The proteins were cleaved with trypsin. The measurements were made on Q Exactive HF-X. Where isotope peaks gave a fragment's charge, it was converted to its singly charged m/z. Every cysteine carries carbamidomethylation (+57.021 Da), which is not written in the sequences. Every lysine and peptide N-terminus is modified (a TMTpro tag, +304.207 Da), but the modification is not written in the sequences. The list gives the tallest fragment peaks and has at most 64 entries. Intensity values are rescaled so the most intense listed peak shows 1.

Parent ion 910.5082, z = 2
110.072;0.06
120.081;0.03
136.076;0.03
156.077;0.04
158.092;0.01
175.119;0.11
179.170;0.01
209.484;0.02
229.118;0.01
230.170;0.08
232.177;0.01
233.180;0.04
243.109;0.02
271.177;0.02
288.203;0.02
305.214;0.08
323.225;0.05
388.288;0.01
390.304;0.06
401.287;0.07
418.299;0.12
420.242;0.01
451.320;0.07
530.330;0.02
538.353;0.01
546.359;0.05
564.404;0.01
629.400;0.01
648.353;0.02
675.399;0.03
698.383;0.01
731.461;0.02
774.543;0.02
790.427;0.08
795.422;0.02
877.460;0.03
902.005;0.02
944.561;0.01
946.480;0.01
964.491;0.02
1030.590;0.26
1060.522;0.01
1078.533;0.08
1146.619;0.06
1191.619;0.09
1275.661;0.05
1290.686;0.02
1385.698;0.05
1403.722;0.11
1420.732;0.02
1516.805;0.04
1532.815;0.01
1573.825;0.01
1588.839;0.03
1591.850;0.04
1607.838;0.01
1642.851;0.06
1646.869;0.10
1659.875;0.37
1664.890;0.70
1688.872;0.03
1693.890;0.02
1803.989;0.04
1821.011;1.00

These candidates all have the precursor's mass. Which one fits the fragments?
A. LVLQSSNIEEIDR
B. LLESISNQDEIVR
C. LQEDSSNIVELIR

Candidate C.

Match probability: 0.99
Matched peaks: 158.092 = y1-NH3; 175.119 = y1; 271.177 = y2-NH3; 288.203 = y2; 305.214 = cleaved tag; 390.304 = a1; 401.287 = y3; 418.299 = b1; 530.330 = y4; 546.359 = b2; 629.400 = y5; 675.399 = b3; 790.427 = b4; 877.460 = b5; 946.480 = b6-H2O; 964.491 = b6; 1030.590 = y9; 1060.522 = b7-H2O; 1078.533 = b7; 1191.619 = b8; 1290.686 = b9; 1385.698 = y12-NH3; 1532.815 = b11